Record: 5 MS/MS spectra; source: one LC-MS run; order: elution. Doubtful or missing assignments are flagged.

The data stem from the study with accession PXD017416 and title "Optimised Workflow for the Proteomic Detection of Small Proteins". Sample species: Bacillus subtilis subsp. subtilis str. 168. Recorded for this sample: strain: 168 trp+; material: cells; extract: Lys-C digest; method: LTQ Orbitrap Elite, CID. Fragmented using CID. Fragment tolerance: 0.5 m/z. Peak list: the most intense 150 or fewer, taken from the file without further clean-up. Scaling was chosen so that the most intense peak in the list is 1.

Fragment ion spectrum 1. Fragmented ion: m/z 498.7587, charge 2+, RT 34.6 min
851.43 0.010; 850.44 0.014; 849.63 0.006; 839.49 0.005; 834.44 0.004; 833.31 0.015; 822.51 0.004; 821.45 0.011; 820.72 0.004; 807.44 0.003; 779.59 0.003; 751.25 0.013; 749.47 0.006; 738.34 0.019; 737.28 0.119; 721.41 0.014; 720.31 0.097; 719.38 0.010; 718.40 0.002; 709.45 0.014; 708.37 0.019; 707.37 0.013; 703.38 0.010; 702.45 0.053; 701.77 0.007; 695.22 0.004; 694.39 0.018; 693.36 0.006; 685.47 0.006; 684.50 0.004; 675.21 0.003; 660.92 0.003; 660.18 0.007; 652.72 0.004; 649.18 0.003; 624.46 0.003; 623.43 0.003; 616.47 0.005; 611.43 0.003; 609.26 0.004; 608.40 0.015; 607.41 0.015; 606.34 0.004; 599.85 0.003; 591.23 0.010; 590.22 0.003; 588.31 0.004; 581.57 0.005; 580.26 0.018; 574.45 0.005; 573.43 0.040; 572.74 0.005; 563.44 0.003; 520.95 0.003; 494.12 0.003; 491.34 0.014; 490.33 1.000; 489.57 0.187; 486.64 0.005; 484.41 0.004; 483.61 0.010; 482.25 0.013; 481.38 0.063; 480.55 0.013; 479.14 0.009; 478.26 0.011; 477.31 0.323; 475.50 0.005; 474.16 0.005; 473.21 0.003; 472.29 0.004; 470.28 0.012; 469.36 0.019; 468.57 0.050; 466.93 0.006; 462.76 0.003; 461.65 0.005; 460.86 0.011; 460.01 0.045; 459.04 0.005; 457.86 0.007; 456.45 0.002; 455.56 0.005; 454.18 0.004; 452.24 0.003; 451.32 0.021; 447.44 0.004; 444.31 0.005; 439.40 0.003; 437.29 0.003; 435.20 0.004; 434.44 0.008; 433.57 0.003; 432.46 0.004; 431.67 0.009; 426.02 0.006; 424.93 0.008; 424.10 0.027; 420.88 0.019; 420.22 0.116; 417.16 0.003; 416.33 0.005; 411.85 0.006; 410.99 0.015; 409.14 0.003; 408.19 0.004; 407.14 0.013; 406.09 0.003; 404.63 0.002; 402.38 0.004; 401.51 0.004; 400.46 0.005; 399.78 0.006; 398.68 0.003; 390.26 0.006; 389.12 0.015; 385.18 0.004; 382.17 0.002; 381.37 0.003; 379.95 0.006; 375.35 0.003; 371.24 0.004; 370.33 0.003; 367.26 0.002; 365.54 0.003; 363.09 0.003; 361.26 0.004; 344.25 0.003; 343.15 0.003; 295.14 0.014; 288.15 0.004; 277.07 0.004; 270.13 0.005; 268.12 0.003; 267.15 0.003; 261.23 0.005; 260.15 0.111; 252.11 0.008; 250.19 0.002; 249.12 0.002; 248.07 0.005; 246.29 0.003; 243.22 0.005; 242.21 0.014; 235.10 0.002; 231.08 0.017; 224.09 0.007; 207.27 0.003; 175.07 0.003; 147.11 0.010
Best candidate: [Carbamyl]-NHEALEIK, high
Mods: carbamylation on the N-terminus
Molecular formula: C42H69N13O15
Bond coverage: 4 of 7
From protein: Large ribosomal subunit protein uL10 (rplJ, P42923)
Peak assignments: 260.15 is y2, 573.43 is y5, 702.45 is y6, 420.22 is y7(2+), 424.10 is b3, 737.28 is b6, 477.31 is b4-H2O, 720.31 is b6-NH3, 489.57 is parent-H2O(2+), 424.93 is b3 13C, 478.26 is b4-H2O 13C, 574.45 is y5 13C, 703.38 is y6 13C, 721.41 is b6-NH3 13C, 738.34 is b6 13C

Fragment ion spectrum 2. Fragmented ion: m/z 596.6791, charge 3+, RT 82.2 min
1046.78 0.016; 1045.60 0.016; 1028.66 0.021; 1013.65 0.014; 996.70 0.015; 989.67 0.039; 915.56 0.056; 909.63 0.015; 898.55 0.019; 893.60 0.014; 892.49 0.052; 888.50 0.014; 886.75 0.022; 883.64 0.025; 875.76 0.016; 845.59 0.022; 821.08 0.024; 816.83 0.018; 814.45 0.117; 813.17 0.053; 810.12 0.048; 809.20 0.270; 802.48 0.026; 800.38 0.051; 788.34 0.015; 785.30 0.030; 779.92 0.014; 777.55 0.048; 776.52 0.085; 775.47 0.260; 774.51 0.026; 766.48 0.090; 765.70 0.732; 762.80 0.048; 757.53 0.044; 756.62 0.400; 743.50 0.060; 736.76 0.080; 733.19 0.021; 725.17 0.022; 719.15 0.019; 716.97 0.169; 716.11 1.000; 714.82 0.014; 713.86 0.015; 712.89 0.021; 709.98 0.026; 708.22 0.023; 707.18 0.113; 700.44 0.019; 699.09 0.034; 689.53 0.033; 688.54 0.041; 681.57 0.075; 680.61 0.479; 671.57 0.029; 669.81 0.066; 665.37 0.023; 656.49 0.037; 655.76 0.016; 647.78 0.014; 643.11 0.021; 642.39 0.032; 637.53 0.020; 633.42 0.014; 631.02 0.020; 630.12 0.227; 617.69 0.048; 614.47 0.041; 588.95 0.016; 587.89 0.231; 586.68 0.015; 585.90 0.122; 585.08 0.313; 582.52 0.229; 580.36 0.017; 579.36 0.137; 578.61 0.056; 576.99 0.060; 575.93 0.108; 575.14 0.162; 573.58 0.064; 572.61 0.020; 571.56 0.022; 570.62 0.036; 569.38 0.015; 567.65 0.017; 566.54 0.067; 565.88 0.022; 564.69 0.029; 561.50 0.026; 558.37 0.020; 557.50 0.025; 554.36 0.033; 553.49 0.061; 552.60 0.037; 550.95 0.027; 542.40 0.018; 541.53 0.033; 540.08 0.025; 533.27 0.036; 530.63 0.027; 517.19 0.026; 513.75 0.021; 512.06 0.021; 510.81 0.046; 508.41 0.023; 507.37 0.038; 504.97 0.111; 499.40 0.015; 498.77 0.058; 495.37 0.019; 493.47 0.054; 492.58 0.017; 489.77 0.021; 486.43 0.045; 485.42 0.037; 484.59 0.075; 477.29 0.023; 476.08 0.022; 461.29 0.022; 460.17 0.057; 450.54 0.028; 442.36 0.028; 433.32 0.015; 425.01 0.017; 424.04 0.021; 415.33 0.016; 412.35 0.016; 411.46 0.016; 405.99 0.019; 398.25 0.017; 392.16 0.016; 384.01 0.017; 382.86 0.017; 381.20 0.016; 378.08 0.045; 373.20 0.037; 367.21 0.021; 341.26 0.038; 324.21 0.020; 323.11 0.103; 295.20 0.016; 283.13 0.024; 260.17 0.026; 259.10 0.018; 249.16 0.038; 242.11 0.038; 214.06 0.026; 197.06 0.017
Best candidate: [Carbamyl]-KSVATIRTLSIDAIEK, low; alternatively K[Carbamyl]SVATIRTLSIDAIEK, very low
Localization is not certain.
From protein: Transketolase (tkt, P45694)
Peak assignments under the best match: 575.14 is y5, 688.54 is y6, 775.47 is y7, 989.67 is y9, 630.12 is y11(2+), 680.61 is y12(2+), 716.11 is y13(2+), 765.70 is y14(2+), 809.20 is y15(2+), 707.18 is y13-H2O(2+), 756.62 is y14-H2O(2+) or b14(2+), 776.52 is y7 13C

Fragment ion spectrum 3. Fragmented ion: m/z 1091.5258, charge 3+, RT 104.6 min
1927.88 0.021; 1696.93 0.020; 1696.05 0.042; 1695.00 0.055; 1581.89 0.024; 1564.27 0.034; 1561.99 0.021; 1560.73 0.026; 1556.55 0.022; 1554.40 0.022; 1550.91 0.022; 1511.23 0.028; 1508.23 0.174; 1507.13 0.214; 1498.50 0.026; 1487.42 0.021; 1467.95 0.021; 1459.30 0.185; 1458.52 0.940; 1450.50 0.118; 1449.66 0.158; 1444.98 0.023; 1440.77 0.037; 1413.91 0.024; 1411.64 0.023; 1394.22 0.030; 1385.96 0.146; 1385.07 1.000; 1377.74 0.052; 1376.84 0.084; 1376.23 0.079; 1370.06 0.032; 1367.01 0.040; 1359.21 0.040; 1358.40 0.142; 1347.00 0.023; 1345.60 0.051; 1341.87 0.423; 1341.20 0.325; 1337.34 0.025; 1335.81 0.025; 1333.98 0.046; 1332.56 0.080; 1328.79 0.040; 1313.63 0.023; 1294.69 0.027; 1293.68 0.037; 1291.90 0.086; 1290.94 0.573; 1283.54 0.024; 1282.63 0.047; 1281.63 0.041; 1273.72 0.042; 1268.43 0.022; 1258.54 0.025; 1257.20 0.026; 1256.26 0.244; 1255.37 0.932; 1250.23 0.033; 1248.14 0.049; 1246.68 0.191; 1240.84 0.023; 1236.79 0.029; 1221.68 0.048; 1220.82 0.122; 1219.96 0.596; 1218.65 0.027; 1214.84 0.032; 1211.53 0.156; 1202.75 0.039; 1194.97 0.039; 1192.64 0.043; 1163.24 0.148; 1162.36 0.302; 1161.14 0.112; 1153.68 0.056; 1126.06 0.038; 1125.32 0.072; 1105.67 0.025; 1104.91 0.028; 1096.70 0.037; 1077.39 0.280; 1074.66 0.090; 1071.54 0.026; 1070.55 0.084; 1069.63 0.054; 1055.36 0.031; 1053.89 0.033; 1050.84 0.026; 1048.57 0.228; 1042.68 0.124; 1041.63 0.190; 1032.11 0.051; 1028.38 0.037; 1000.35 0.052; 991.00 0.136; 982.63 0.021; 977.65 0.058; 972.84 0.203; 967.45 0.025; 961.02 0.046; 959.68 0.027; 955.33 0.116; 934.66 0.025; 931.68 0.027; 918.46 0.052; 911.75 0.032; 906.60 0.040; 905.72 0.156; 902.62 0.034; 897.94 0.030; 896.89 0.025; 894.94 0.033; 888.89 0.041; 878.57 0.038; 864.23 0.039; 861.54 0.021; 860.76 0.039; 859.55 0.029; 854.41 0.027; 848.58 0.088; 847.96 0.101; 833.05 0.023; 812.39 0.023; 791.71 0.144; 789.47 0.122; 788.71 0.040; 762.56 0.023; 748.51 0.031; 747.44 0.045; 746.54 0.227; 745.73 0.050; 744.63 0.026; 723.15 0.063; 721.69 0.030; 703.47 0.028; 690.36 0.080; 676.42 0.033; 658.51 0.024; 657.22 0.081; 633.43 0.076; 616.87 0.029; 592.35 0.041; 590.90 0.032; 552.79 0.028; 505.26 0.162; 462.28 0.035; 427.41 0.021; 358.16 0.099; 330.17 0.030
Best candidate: [Carbamyl]-SQVFSTAADNQTAVDIHVLQGERPMSADNK, high
Mods: carbamylation on the N-terminus
Molecular formula: C136H218N42O50S
Bond coverage: 16 of 29
From protein: Chaperone protein DnaK (dnaK, P17820)
Peak assignments: 918.46 is y8, 1345.60 is y12, 1581.89 is y14, 791.71 is y14(2+), 1695.00 is y15, 847.96 is y15(2+), 905.72 is y16(2+), 1162.36 is y21(2+), 1219.96 is y22(2+), 1255.37 is y23(2+), 1290.94 is y24(2+), 1341.20 is y25(2+), 1385.07 is y26(2+), 1458.52 is y27(2+), 972.84 is y27(3+), 1048.57 is y29(3+), 358.16 is b3, 505.26 is b4, 592.35 is b5, 1192.64 is b11, 1293.68 is b12, 1927.88 is b18, 1507.13 is b28(2+), 330.17 is a3, 955.33 is y17(2+) or b18-H2O(2+), 1294.69 is b12 13C, 1696.05 is y15 13C

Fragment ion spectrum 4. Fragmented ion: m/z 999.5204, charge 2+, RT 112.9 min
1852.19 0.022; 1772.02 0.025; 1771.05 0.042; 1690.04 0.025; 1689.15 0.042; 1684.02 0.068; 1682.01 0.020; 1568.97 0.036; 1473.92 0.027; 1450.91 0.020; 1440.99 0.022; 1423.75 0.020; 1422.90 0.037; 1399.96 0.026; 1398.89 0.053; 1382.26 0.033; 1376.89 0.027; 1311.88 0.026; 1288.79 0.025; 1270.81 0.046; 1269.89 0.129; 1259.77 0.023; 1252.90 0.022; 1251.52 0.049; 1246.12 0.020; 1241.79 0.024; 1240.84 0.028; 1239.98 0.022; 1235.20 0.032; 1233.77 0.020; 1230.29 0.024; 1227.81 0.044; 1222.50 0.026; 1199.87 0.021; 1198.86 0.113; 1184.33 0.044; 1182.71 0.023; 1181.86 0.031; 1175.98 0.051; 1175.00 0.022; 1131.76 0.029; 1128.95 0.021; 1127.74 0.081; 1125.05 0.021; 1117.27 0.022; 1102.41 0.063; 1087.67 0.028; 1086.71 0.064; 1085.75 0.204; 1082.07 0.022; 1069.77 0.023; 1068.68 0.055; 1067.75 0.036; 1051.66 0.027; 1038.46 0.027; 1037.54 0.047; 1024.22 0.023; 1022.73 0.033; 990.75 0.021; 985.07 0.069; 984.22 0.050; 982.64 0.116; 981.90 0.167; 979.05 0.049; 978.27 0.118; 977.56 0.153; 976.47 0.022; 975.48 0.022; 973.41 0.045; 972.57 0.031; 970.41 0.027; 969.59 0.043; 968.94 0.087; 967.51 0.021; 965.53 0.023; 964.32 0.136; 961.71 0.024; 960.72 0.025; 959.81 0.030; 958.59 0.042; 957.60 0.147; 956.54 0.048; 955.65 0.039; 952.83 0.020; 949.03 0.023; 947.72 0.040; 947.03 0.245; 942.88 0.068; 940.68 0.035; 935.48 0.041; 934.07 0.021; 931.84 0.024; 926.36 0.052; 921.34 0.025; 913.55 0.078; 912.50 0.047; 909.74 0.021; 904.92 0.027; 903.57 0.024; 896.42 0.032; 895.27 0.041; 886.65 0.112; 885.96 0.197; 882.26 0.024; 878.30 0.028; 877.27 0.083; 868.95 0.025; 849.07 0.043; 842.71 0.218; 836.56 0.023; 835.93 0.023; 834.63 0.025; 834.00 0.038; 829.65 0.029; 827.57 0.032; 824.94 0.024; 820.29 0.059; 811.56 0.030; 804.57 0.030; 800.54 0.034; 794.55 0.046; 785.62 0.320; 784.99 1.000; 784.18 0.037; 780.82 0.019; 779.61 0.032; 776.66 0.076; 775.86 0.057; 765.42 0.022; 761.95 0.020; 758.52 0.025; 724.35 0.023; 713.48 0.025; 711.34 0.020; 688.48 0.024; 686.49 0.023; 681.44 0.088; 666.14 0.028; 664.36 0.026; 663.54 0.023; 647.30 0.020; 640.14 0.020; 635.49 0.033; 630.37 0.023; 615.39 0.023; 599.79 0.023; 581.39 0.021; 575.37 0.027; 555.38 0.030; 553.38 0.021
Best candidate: NISN[Deamidated]GLEAIQYLRNTYK, very high
Mods: deamidation on N4
Molecular formula: C88H140N24O29
Bond coverage: 12 of 16
From protein: 2-oxoglutarate dehydrogenase E1 component (odhA, P23129)
Peak assignments: 681.44 is y5, 794.55 is y6, 957.60 is y7, 1085.75 is y8, 1198.86 is y9, 1269.89 is y10, 1398.89 is y11, 1568.97 is y13, 784.99 is y13(2+), 1684.02 is y14, 842.71 is y14(2+), 1771.05 is y15, 885.96 is y15(2+), 800.54 is b8, 913.55 is b9, 1473.92 is b13, 1852.19 is b16, 663.54 is y5-H2O, 877.27 is y15-H2O(2+), 958.59 is y7 13C, 1086.71 is y8 13C, 1199.87 is y9 13C, 1270.81 is y10 13C, 1399.96 is y11 13C, 1772.02 is y15 13C

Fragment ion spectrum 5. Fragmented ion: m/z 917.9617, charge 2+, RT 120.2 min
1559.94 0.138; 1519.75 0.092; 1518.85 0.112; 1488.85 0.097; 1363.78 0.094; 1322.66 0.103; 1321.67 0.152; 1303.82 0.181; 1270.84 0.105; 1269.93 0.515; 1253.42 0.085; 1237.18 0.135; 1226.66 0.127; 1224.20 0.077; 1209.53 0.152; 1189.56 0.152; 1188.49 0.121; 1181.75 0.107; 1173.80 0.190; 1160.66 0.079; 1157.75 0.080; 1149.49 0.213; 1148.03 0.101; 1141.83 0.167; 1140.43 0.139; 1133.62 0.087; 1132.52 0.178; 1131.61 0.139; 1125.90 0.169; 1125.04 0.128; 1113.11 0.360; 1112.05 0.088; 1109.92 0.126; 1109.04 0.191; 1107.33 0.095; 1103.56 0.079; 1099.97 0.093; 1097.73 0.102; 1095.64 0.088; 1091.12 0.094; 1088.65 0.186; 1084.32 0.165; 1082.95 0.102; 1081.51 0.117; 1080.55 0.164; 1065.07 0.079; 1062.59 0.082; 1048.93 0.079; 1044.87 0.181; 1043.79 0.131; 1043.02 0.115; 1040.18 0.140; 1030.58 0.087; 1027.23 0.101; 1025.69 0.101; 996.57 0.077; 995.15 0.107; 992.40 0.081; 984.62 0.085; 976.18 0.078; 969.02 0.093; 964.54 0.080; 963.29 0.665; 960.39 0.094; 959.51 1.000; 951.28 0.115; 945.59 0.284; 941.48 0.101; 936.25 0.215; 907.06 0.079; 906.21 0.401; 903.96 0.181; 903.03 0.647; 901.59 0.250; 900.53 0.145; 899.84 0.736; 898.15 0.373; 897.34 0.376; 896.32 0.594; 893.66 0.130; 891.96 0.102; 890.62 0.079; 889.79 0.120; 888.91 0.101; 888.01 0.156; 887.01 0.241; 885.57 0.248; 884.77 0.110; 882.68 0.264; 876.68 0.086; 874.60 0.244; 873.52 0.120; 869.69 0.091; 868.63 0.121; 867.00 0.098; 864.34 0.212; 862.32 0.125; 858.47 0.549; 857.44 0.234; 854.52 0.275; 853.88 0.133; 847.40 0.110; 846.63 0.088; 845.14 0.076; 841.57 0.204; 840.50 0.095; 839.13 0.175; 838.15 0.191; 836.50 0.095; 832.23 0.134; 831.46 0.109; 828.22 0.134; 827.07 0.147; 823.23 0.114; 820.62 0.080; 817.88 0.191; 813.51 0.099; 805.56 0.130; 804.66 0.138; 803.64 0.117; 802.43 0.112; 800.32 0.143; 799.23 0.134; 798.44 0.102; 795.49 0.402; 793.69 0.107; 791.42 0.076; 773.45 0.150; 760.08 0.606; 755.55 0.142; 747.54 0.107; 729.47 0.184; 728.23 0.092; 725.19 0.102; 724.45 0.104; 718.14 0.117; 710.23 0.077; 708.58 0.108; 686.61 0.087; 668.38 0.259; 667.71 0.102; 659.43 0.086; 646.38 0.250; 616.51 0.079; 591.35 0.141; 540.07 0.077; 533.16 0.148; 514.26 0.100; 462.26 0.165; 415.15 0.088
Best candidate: [Carbamyl]-IAAYALTEPGSGSDALGAK, high
Mods: carbamylation on the N-terminus
Molecular formula: C79H127N21O29
Bond coverage: 7 of 18
From protein: Probable acyl-CoA dehydrogenase (fadE, O32176)
Peak assignments: 862.32 is y10, 959.51 is y11, 1088.65 is y12, 1189.56 is y13, 462.26 is b4, 533.16 is b5, 646.38 is b6, 747.54 is b7, 1030.58 is b10, 760.08 is y16-H2O(2+), 729.47 is b7-H2O, 858.47 is b8-H2O, 960.39 is y11 13C